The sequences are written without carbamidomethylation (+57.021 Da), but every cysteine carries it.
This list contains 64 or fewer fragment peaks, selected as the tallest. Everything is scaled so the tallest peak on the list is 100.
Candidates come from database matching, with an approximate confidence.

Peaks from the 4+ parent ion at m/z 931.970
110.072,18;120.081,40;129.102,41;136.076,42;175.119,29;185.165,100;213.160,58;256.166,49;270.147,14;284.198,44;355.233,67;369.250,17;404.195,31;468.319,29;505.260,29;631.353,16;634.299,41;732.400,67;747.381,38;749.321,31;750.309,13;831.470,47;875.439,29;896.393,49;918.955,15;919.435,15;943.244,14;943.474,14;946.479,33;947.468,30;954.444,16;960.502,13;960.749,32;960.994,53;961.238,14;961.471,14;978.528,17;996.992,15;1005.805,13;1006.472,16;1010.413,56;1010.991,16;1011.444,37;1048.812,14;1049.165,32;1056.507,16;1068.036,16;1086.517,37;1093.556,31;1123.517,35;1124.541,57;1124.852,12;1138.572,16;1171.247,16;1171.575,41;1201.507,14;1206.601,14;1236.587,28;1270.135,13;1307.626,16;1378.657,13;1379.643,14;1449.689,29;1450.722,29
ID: VIAALLQTMEDQGN(deam)QRVQAHAAAALINFTEDCPK
Posterior probability: 35%
Other possibilities: VIAALLQTMEDQGNQRVQ(deam)AHAAAALINFTEDCPK (prob. 15%); VIAALLQTMEDQGNQ(deam)RVQAHAAAALINFTEDCPK (prob. 15%); VIAALLQ(deam)TMEDQGNQRVQAHAAAALINFTEDCPK (prob. 15%); another sequence or form (prob. 20%)
Protein: Importin-5 (IPO5, O00410) | Organism: Homo sapiens | Observed mass: 3723.851 Da
Fragment matches, taking the likeliest candidate:
110.072,18 = imm(H);120.081,40 = imm(F);129.102,41 = y1-18;136.076,42 = unassigned;175.119,29 = unassigned;185.165,100 = a2;213.160,58 = b2;256.166,49 = int IAA;270.147,14 = unassigned;284.198,44 = b3;355.233,67 = b4;369.250,17 = int IAAL;404.195,31 = y3;468.319,29 = b5;505.260,29 = unassigned;631.353,16 = unassigned;634.299,41 = unassigned;732.400,67 = unassigned;747.381,38 = y20(3+);749.321,31 = y6;750.309,13 = unassigned;831.470,47 = unassigned;875.439,29 = unassigned;896.393,49 = y7;918.955,15 = unassigned;919.435,15 = unassigned;943.244,14 = unassigned;943.474,14 = unassigned;946.479,33 = unassigned;947.468,30 = unassigned;954.444,16 = unassigned;960.502,13 = unassigned;960.749,32 = unassigned;960.994,53 = unassigned;961.238,14 = unassigned;961.471,14 = unassigned;978.528,17 = unassigned;996.992,15 = unassigned;1005.805,13 = unassigned;1006.472,16 = unassigned;1010.413,56 = y8;1010.991,16 = unassigned;1011.444,37 = unassigned;1048.812,14 = y28(3+);1049.165,32 = unassigned;1056.507,16 = unassigned;1068.036,16 = unassigned;1086.517,37 = y29(3+);1093.556,31 = unassigned;1123.517,35 = y9;1124.541,57 = unassigned;1124.852,12 = unassigned;1138.572,16 = b21(2+);1171.247,16 = unassigned;1171.575,41 = y32(3+);1201.507,14 = unassigned;1206.601,14 = y22(2+);1236.587,28 = y10;1270.135,13 = unassigned;1307.626,16 = y11;1378.657,13 = y12;1379.643,14 = unassigned;1449.689,29 = y13;1450.722,29 = unassigned

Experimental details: The sample is from Homo sapiens. Sample details: strain: HEK293; material: cells; fraction: 14. Proteins were subjected to digestion with trypsin. Fragmentation = HCD.